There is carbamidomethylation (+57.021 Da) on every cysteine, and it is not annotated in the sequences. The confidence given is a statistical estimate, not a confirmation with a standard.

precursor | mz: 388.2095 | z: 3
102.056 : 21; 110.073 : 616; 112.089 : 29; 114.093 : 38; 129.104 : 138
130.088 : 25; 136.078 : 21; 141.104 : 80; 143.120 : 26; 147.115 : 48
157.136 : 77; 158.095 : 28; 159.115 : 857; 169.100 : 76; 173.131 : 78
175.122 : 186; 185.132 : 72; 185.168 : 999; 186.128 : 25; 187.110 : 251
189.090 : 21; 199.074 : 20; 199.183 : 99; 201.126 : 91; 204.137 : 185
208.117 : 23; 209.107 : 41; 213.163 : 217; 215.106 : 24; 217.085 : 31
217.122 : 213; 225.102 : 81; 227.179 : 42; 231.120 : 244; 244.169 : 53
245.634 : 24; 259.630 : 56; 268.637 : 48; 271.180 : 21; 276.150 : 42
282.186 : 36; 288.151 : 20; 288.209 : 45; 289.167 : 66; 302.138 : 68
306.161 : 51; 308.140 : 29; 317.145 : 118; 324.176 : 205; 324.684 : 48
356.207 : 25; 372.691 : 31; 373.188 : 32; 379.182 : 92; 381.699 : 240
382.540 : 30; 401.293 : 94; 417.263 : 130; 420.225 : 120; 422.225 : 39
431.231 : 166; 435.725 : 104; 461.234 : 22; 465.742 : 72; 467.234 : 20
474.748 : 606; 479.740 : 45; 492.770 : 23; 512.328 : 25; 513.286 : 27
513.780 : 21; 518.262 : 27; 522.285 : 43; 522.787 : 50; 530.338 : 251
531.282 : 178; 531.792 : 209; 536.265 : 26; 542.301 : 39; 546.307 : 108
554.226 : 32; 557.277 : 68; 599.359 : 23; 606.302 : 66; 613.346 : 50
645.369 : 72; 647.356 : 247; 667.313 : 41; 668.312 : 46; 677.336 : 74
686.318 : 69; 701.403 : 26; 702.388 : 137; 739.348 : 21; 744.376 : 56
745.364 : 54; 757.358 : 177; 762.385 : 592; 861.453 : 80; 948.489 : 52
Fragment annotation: [(175.122, "y1"), (288.209, "y2"), (401.293, "y3"), (530.338, "y4"), (645.369, "y5"), (702.388, "y6"), (420.225, "y7²⁺"), (225.102, "b2"), (461.234, "b4"), (231.120, "b4²⁺"), (259.630, "b5²⁺"), (317.145, "b6²⁺"), (158.095, "y1-NH3"), (271.180, "y2-NH3"), (512.328, "y4-H2O"), (306.161, "b3-H2O"), (308.140, "b6-H2O²⁺"), (102.056, "imm(E)"), (110.073, "imm(H)"), (112.089, "imm(R-NH3)")]
Peptide call: HSVHGN[+0.9840]ELLR
Estimated confidence: 0.99
Molecular formula: C49H79N17O16; Error: +15.1 ppm; Explained intensity: 21%; Cleavages seen: 8 of 9; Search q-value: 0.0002; Protein match: GMP synthase [glutamine-hydrolyzing] (guaA, A0A1D2LS55); Taxon: Brochothrix thermosphacta; Observed mass: 1161.607 Da

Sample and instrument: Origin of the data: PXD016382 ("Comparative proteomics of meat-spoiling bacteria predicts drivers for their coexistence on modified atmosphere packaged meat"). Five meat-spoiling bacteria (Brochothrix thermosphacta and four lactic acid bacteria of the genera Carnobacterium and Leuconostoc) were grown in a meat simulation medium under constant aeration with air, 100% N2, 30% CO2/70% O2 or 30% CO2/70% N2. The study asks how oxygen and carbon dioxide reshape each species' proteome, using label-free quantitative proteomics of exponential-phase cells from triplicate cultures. Sample details: material: bacterial cells; medium: meat simulation medium; time: exponential growth phase. Digestion protease: trypsin. Mass spectrometer: Q Exactive HF-X. Fragmentation method: HCD.